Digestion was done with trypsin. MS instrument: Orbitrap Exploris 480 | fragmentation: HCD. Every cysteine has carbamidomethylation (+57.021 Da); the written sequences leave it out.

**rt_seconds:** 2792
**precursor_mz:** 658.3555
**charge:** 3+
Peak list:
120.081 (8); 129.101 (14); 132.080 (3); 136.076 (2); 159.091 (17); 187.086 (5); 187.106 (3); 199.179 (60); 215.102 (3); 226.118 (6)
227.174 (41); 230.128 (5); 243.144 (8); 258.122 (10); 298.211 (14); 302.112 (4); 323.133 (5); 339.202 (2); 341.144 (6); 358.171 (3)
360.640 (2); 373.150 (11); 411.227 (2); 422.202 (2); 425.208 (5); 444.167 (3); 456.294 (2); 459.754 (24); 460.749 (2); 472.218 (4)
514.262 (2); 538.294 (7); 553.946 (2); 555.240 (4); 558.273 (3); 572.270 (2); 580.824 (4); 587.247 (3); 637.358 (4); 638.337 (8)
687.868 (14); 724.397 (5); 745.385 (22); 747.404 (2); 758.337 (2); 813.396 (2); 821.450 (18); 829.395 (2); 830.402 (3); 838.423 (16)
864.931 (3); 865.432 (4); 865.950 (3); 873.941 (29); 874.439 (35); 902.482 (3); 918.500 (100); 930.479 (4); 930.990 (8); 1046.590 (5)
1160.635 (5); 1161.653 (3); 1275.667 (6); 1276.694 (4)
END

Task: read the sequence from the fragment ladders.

The precursor at m/z 658.3555 with charge 3+ has a neutral mass of 1972.045 Da.

y series, reading in from the C-terminus, initial value water plus a proton (19.018):
y 425.208: +406.190 = an open gap
y 538.294: +113.086 = L/I
y 637.358: +99.064 = V
y 724.397: +87.039 = S
y 821.450: +97.053 = P
y 918.500: +97.050 = P
y 1046.590: +128.090 = K
y 1160.635: +114.045 = N
y 1275.667: +115.032 = D
From: last y ion; to: whole peptide (MH+); difference: 697.38 = an open gap

b ladder, read from the N-terminal end, beginning with a proton (1.007):
b2 227.174: +226.167 = possibly L/I + L/I
b3 298.211: +71.037 = A

The complement of y 1275.667 lies 400.18 from b 298.211: an open gap

Putting the steps together: {226.167}A{400.18}DNKPPSVL{406.190}. This is not a full sequence. L stands for leucine or isoleucine, which have the same mass.

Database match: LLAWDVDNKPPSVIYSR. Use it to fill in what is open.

226.167 = LL (calculated 226.168)
400.18 = WDV (calculated 400.175)
406.190 = YSR (calculated 406.196)
Peptide mass: 1972.042 Da (calculated).

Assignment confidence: firm, 99%
Peak identities: 136.076 (Y immonium); 159.091 (W immonium); 187.106 (internal SV); 199.179 (a2); 215.102 (internal DV); 227.174 (b2); 230.128 (internal AW-CO); 243.144 (internal NK); 258.122 (internal AW); 298.211 (b3); 302.112 (internal WD); 358.171 (internal DNK); 373.150 (internal AWD); 411.227 (y7(2+)); 425.208 (y3); 444.167 (internal DVDN); 459.754 (y8(2+)); 472.218 (internal AWDV); 538.294 (y4); 580.824 (y10(2+)); 637.358 (y5); 638.337 (y11(2+)); 687.868 (y12(2+)); 724.397 (y6); 745.385 (y13(2+)); 821.450 (y7); 838.423 (y14(2+)); 864.931 (y15-H2O(2+)); 865.432 (y15-NH3(2+)); 873.941 (y15(2+)); 874.439 (y15(2+) iso1); 918.500 (y8); 930.479 (y16(2+)); 1046.590 (y9); 1160.635 (y10); 1275.667 (y11)